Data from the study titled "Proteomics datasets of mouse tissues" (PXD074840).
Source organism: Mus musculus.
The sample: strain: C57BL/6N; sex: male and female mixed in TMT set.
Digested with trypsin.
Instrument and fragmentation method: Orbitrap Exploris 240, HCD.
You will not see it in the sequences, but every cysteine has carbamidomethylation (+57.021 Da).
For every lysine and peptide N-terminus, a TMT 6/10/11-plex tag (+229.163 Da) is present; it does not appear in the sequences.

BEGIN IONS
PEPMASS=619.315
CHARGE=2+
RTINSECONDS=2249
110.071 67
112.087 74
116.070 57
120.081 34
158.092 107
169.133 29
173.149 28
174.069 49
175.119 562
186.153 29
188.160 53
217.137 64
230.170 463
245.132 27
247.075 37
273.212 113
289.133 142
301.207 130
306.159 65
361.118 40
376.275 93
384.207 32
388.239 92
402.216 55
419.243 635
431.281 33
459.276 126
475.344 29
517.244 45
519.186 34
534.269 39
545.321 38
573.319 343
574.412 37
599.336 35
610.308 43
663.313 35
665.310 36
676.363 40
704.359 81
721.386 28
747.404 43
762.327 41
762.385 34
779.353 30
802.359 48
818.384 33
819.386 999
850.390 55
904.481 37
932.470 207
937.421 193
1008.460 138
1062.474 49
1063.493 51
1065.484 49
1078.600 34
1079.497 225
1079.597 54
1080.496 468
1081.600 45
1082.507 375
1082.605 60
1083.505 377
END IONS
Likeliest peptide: ASANMDLMR (very strong)
Chemical formula: C47[13C]4H89N14[15N]O16S2
Intensity explained: 65%
Bond coverage: 8 of 8
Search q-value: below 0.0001
Protein match: Cytosol aminopeptidase (Lap3, Q9CPY7)
Residues: 295-303
Protein's organism: Mus musculus
Neutral mass: 1236.615 Da
Peak identities: y1+ 175.119 | y2+ 306.159 | y3+ 419.243 | y4+ 534.269 | y5+ 665.310 | y6+ 779.353 | y7+ 850.390 | y8+ 937.421 | b1+ 301.207 | b2+ 388.239 | b3+ 459.276 | b4+ 573.319 | b5+ 704.359 | b6+ 819.386 | b7+ 932.470 | y1-NH3+ 158.092 | y2-NH3+ 289.133 | y3-NH3+ 402.216 | y4-NH3+ 517.244 | y6-NH3+ 762.327 | b6-NH3+ 802.359 | a1+ 273.212 | a3+ 431.281 | a4+ 545.321 | a5+ 676.363 | a7+ 904.481 | precursor-H2O++ 610.308 | internal-LM-CO 217.137 | internal-LM 245.132 | internal-MD 247.075 | internal-NMD 361.118 | Imm-R-NH3 112.087 | cleaved tag 230.170